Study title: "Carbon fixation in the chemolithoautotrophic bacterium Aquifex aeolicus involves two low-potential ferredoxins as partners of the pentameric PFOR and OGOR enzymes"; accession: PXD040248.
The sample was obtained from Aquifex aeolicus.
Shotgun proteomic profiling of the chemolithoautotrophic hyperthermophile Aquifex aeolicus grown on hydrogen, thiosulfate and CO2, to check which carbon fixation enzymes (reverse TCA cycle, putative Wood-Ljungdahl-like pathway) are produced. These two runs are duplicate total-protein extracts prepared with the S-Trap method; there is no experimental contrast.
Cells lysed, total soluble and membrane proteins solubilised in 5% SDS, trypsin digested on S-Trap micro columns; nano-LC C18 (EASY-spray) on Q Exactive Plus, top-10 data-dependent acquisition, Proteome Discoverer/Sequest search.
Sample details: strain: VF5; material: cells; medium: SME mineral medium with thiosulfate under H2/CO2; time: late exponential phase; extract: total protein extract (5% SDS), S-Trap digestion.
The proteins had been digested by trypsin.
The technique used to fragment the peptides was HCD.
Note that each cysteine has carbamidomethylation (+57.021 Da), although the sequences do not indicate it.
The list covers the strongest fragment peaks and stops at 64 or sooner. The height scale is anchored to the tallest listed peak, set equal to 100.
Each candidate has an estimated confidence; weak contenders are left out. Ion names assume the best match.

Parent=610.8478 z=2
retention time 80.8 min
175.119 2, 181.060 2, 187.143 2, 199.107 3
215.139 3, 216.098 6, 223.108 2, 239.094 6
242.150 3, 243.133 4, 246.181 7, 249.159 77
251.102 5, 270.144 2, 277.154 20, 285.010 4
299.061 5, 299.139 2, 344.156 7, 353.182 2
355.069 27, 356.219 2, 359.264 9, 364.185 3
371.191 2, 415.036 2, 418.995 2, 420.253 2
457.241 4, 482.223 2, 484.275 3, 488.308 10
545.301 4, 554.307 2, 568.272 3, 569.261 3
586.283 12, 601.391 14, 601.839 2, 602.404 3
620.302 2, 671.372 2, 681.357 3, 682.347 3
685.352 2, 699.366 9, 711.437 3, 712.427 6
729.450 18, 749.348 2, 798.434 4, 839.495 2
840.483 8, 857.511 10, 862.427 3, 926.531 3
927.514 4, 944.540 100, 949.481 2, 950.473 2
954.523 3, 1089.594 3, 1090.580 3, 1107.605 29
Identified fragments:
ion	m/z
y2+	246.18
y3+	359.26
y4+	488.31
y5+	601.39
y6+	729.45
y7+	857.51
y8+	944.54
y9+	1107.61
y9++	554.31
b2+	277.15
b3+	364.19
b5+	620.30
b7+	862.43
y6-H2O+	711.44
y6-NH3+	712.43
y6-H2O++	356.22
y7-H2O+	839.50
y7-NH3+	840.48
y7-H2O++	420.25
y8-H2O+	926.53
y8-NH3+	927.51
y9-H2O+	1089.59
y9-NH3+	1090.58
y9-H2O++	545.30
a2+	249.16
prec-H2O++	601.84
int. LE-CO	215.14
int. SQ	216.10
int. YS-CO	223.11
int. QL	242.15
int. LE	243.13
int. YS	251.10
int. SQQ	344.16
int. QLE-H2O	353.18
int. QLE	371.19
int. SQQL	457.24
int. QLEI	484.28
Ranked matches:
* IYSQQLEIVK 99%
Chemical formula: C56H93N13O17
Theoretical neutral mass: 1219.6812 Da
Share of listed intensity explained: 77%
Cleavages seen: 8 of 9
Protein: Ferritin/DPS domain-containing protein (aq_331, O66666)
Protein positions: 97-106
Species: Aquifex aeolicus
Measured neutral mass: 1219.681 Da
Stretches of unproven order: V9-K10